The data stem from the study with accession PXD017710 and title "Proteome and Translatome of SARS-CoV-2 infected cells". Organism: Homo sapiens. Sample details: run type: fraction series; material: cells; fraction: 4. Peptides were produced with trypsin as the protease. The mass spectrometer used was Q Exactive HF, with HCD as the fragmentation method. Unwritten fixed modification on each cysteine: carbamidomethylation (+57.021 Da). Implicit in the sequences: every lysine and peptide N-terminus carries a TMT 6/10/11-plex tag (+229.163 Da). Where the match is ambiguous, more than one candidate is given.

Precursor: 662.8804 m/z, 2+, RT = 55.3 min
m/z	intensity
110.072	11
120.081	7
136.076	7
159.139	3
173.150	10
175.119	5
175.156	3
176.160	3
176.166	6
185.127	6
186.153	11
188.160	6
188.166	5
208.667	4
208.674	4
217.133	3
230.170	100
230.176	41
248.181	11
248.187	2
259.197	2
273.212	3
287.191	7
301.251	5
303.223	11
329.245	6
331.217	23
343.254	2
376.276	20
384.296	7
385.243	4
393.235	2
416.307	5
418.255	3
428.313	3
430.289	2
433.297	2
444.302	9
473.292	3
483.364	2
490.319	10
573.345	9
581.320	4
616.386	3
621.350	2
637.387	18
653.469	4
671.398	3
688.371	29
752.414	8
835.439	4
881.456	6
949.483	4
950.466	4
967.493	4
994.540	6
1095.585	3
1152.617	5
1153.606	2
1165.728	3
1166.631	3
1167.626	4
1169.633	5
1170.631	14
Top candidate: TIEDFNK - 99%
Modifications: only the fixed ones | Calculated monoisotopic mass: 1323.7440 Da | Explained intensity: 52% | Observed mass: 1323.746 Da | Order not fixed by the main ion series: none
Fragment annotation:
110.072	11	none
120.081	7	immonium F
136.076	7	none
159.139	3	none
173.150	10	none
175.119	5	none
175.156	3	none
176.160	3	none
176.166	6	none
185.127	6	none
186.153	11	none
188.160	6	none
188.166	5	none
208.667	4	none
208.674	4	none
217.133	3	none
230.170	100	intact tag
230.176	41	none
248.181	11	none
248.187	2	none
259.197	2	none
273.212	3	none
287.191	7	none
301.251	5	none
303.223	11	a1
329.245	6	none
331.217	23	b1
343.254	2	none
376.276	20	y1
384.296	7	none
385.243	4	none
393.235	2	none
416.307	5	a2
418.255	3	none
428.313	3	none
430.289	2	none
433.297	2	none
444.302	9	b2
473.292	3	y2-NH3
483.364	2	none
490.319	10	y2
573.345	9	b3
581.320	4	none
616.386	3	none
621.350	2	none
637.387	18	y3
653.469	4	none
671.398	3	none
688.371	29	b4
752.414	8	y4
835.439	4	b5
881.456	6	y5
949.483	4	b6
950.466	4	none
967.493	4	none
994.540	6	y6
1095.585	3	none
1152.617	5	none
1153.606	2	none
1165.728	3	none
1166.631	3	none
1167.626	4	none
1169.633	5	none
1170.631	14	none